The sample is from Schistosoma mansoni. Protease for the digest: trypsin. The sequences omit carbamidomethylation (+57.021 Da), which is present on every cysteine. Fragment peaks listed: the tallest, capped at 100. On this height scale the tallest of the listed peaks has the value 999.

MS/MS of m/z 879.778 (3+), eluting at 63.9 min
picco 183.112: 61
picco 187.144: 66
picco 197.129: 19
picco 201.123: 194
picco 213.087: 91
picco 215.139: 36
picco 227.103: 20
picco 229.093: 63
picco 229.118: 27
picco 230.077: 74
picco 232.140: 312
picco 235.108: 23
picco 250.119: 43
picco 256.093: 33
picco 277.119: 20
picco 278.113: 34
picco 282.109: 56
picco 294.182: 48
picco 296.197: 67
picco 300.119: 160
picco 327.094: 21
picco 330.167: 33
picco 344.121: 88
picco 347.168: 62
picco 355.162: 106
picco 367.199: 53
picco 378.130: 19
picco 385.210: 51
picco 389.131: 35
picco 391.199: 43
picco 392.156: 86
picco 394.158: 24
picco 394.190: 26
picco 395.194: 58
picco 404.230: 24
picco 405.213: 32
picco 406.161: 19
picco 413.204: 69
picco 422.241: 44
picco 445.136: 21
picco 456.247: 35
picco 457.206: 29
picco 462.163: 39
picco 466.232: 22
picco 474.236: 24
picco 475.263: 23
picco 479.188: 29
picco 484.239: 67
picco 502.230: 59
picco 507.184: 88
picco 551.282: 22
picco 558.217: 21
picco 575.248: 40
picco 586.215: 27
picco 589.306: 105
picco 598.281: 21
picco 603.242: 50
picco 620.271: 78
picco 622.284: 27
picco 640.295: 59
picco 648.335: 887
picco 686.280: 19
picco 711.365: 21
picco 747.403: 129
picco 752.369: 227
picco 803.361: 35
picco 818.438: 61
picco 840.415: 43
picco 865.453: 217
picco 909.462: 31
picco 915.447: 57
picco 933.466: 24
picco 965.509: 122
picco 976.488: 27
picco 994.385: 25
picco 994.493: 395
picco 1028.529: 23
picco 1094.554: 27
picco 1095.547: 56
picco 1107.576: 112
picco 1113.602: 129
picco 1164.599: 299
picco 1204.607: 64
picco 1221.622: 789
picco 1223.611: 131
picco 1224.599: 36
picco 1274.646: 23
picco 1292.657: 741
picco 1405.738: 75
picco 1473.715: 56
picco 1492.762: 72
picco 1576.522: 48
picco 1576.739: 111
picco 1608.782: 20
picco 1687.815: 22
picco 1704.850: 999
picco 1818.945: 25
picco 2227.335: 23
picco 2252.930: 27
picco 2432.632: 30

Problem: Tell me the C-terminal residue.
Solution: R = arginine.

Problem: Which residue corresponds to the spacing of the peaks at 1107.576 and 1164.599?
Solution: Gap 57.023: glycine (G), residue mass 57.021.

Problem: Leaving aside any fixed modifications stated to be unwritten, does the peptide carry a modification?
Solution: Negative.

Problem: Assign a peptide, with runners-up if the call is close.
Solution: {"VTIDNNYLPDSLAGGIELYNKDGR": 0.99}

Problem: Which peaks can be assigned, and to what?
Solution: 183.112 b2-H2O; 187.144 internal TI-CO; 197.129 internal TI-H2O; 201.123 b2; 213.087 internal PD; 215.139 internal TI; 229.093 internal NN; 229.118 internal ID; 230.077 internal DN; 232.140 y2; 250.119 internal NY-CO; 278.113 internal NY; 282.109 internal PDS-H2O; 296.197 b3-H2O; 300.119 internal PDS; 330.167 internal TID; 344.121 internal DNN; 347.168 y3; 391.199 internal NYL; 392.156 internal NNY; 413.204 internal LPDS; 457.206 internal IDNN; 475.263 y4; 484.239 internal PDSLA; 507.184 internal DNNY; 589.306 y5; 640.295 b6-NH3; 752.369 y6; 803.361 b7-NH3; 865.453 y7; 909.462 y17++; 915.447 b8-H2O; 933.466 b8; 976.488 y8-H2O; 994.493 y8; 1107.576 y9; 1164.599 y10; 1204.607 y11-NH3; 1221.622 y11; 1274.646 y12-H2O; 1292.657 y12; 1405.738 y13; 1473.715 b14; 1492.762 y14; 1687.815 y16-NH3; 1704.850 y16
Probable co-eluting peptide: GTDDFEEFAVPEQFK, 2+, precursor 879.89. Ions: 294.182 y2; 389.131 b4; 422.241 y3; 551.282 y4; 648.335 y5; 747.403 y6; 818.438 y7; 965.509 y8; 1094.554 y9